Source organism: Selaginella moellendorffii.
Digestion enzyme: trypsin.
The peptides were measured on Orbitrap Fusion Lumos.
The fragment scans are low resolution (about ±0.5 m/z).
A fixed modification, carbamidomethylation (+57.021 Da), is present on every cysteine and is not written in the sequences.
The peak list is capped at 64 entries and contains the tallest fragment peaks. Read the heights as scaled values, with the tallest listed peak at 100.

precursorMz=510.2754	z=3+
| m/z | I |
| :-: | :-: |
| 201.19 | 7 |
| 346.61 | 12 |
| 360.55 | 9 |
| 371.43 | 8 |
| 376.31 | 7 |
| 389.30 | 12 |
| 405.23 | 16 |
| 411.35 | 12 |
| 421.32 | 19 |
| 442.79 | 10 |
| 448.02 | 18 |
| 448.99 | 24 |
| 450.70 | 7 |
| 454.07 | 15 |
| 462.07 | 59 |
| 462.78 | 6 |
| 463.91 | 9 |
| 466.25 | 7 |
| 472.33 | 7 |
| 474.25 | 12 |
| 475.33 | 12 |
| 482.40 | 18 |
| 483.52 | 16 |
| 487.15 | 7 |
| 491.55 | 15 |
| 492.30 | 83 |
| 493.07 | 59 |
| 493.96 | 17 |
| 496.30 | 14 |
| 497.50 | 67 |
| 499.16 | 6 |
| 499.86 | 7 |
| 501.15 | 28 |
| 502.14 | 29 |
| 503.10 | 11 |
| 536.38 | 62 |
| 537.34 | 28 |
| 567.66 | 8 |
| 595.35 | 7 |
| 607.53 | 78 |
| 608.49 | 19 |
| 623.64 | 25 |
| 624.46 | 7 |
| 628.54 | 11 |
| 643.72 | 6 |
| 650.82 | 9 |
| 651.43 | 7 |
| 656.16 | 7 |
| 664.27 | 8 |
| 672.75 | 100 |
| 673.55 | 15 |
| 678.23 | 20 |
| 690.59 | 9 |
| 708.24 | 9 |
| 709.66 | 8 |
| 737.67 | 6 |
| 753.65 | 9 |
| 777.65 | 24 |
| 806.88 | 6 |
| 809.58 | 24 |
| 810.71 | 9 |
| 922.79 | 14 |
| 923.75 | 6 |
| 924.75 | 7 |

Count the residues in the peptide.
The peptide has 16 residues.

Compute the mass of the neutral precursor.
1527.804 Da, calculated as (m/z − 1.00728) × 3.

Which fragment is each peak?
405.23 = b10^2, 421.32 = y3, 454.07 = y8^2, 462.07 = b11^2, 492.30 = b7-H2O, 497.50 = b12^2, 536.38 = y4, 537.34 = y4 M+1, 607.53 = y5, 608.49 = y5 M+1, 623.64 = b8, 624.46 = b8 M+1, 628.54 = b14^2, 672.75 = y13^2, 678.23 = b15^2, 708.24 = y14^2, 777.65 = y7, 809.58 = b10, 810.71 = b10 M+1, 922.79 = b11, 923.75 = b11 M+1

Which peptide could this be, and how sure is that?
GGAPGGLIEGIADFVR [99%]